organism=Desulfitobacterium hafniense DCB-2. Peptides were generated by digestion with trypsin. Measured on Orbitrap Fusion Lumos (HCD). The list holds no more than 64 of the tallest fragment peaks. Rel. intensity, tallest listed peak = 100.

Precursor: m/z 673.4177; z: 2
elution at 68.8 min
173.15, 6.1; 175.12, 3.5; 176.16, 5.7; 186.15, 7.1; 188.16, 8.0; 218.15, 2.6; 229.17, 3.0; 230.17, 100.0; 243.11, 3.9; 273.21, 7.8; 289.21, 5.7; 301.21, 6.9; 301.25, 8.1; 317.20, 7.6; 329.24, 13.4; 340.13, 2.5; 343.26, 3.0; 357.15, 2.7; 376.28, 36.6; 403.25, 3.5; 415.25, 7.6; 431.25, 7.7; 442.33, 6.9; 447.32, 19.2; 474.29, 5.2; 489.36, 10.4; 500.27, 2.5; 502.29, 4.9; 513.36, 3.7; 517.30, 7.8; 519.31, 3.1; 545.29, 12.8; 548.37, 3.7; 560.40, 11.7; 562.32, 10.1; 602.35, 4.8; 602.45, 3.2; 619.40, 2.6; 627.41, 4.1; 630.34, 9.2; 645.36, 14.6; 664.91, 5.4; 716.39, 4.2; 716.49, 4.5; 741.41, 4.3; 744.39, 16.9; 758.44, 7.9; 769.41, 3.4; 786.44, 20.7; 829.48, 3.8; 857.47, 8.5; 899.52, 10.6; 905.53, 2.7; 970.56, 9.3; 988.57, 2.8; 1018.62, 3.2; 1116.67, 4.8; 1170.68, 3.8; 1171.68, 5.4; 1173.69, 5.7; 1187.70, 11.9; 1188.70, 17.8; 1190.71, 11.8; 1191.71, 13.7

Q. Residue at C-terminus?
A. It is lysine (K).

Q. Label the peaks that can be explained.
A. 376.28 y1; 489.36 y2; 602.45 y3; 716.49 y4; 301.21 b1; 415.25 b2; 502.29 b3; 630.34 b4; 744.39 b5; 857.47 b6; 970.56 b7; 273.21 a1; 474.29 a3; 602.35 a4; 716.39 a5; 829.48 a6; 664.91 parent-17(2+); 230.17 intact tag

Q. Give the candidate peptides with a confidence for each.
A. {"[TMT6plex]-ANSQNLLK[TMT6plex]": 0.99}

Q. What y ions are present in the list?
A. y1, y2, y3 and y4.

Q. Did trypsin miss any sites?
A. No.

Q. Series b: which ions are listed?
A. b1, b2, b3, b4, b5, b6 and b7.

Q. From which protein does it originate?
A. Circadian input-output histidine kinase CikA (Dhaf_1284, B8G222), residues 368 to 375.